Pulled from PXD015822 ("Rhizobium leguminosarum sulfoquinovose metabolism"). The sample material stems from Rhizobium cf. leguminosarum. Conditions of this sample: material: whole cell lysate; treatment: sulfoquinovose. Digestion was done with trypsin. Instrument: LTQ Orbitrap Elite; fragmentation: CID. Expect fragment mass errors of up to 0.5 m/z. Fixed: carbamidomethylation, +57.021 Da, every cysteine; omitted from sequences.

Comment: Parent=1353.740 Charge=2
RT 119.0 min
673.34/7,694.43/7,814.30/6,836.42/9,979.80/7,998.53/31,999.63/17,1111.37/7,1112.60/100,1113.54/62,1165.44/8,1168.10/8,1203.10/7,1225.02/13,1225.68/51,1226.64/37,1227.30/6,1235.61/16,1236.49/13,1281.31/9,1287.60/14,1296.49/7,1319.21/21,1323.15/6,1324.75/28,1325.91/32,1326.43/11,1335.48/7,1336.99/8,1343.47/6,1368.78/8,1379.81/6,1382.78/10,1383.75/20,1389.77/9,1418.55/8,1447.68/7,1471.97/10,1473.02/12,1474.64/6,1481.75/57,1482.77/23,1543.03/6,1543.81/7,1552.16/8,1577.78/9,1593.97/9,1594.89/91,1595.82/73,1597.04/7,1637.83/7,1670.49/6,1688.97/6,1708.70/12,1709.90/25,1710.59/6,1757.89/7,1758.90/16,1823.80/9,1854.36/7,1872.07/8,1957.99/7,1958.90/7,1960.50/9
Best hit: FFEEVALLSQAFVINPDLTVAAAIK
Posterior probability: 90%
Elemental formula: C128H200N28O36; Calculated mass: 2705.4680 Da; Matched intensity: 60%; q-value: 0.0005; Residues the ladder does not order: F1-L7, S9-A11, P16-L18, T19-K25
Assignments: 673.34: y7+; 998.53: y10+ +PDL; 1112.60: y11+ +N; 1225.68: y12+ +I; 1324.75: y13+ +V; 1471.97: y14+ +F; 1757.89: y17+ +SQA; 836.42: b7+; 1235.61: b11+; 1382.78: b12+ +F; 1481.75: b13+ +V; 1594.89: b14+ +I; 1577.78: b14-NH3+; 999.63: y10+ isotope; 1113.54: y11+ isotope; 1226.64: y12+ isotope; 1236.49: b11+ isotope; 1482.77: b13+ isotope; 1595.82: b14+ isotope